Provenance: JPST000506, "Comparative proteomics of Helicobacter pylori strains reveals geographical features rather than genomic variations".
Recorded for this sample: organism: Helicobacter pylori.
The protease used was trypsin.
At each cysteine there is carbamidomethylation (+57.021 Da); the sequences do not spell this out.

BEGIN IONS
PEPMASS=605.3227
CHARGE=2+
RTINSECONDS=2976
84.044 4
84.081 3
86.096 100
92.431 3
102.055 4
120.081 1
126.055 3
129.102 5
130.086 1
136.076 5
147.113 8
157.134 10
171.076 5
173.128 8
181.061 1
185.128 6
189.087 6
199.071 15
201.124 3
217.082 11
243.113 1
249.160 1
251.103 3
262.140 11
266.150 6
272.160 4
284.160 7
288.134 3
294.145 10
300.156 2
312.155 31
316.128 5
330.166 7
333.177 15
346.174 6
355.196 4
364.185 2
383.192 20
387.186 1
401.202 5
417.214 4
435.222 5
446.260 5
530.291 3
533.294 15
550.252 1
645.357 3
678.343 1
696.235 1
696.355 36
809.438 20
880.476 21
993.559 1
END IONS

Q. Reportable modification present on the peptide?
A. Negative.

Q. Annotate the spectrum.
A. y1+ +K (147.11), y2+ +D (262.14), y3+ +A (333.18), y4+ +I (446.26), y5+ +S (533.29), y6+ +Y (696.36), y7+ +I (809.44), y8+ +A (880.48), y9+ +I (993.56), b2+ +ES (217.08), b3+ +I (330.17), b4+ +A (401.20), y1-H2O+ (129.10), y1-NH3+ (130.09), y6-H2O+ (678.34), b2-H2O+ (199.07), b3-H2O+ (312.16), b4-H2O+ (383.19), a1+ (102.06), a2+ (189.09), internal-IA-CO (157.13), internal-SI-CO (173.13), internal-IA (185.13), internal-SI (201.12), internal-YS (251.10), internal-SIA (272.16), internal-IAD (300.16), internal-IYS-H2O (346.17), internal-IYS (364.19), internal-SIAD (387.19), internal-AIYS (435.22), immonium E-H2O (84.04), immonium K-NH3 (84.08), immonium L/I (86.10), immonium Y (136.08)

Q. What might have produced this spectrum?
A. {"ESIAIYSIADK": "99%"}

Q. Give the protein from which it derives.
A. Biotin carboxylase (accC, A0AAN1K069, Helicobacter pylori), residues 41 to 51; it is shared, with other genes numbering 34.

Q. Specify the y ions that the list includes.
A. y1, y2, y3, y4, y5, y6, y7, y8 and y9.